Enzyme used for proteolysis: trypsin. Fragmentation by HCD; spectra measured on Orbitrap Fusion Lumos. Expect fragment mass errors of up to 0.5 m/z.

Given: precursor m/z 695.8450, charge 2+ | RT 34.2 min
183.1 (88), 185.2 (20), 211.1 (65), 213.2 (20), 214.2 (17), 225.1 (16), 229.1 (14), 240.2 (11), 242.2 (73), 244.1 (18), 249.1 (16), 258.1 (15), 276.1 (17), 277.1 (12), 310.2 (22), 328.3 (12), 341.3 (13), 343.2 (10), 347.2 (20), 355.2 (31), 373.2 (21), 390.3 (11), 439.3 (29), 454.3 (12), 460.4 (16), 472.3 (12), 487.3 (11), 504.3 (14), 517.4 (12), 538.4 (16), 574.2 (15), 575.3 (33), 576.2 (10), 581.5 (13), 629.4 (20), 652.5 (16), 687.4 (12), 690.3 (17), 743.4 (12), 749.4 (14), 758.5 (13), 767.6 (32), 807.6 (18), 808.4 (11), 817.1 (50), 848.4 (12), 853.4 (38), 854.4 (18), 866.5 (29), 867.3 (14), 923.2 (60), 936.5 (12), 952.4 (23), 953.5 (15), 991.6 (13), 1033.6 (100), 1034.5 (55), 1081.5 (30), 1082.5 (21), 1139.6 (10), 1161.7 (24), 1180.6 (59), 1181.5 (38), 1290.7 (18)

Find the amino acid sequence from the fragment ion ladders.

Precursor at m/z 695.8450 and 2+, hence neutral mass 1389.675 Da.

Reading the y ions from the C-terminus, with water plus a proton (19.018) as the start:
y2 276.1: +257.1 = possibly A + W, or E + K/Q, or R + T (order not shown)
y3 390.3: +114.2 = N
y4 504.3: +114.0 = N
y5 575.3: +71.0 = A
y6 690.3: +115.0 = D
y7 853.4: +163.1 = Y
y8 952.4: +99.0 = V
y9 1081.5: +129.1 = E
y10 1180.6: +99.1 = V
Last y ion to whole peptide (MH+): 210.1 = possibly L/I + P (order not shown)

b ladder, read from the N-terminal end, beginning with a proton (1.007):
b2 211.1: +210.1 = possibly L/I + P (order not shown)
b3 310.2: +99.1 = V
b4 439.3: +129.1 = E
b5 538.4: +99.1 = V

From these steps alone: <210.1>VEVYDANN<257.1>.

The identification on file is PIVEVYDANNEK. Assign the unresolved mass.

210.1 = PI (calculated 210.137)
257.1 = EK (calculated 257.138)
Peptide mass: 1389.678 Da (calculated).

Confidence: almost certain
Identified fragments: 183.1 = a2; 211.1 = b2; 258.1 = y2-H2O; 276.1 = y2; 310.2 = b3; 373.2 = y3-NH3; 390.3 = y3; 439.3 = b4; 487.3 = y4-NH3; 504.3 = y4; 538.4 = b5; 575.3 = y5; 576.2 = y5 isotope; 690.3 = y6; 853.4 = y7; 854.4 = y7 isotope; 952.4 = y8; 953.5 = y8 isotope; 1081.5 = y9; 1082.5 = y9 isotope; 1180.6 = y10; 1181.5 = y10 isotope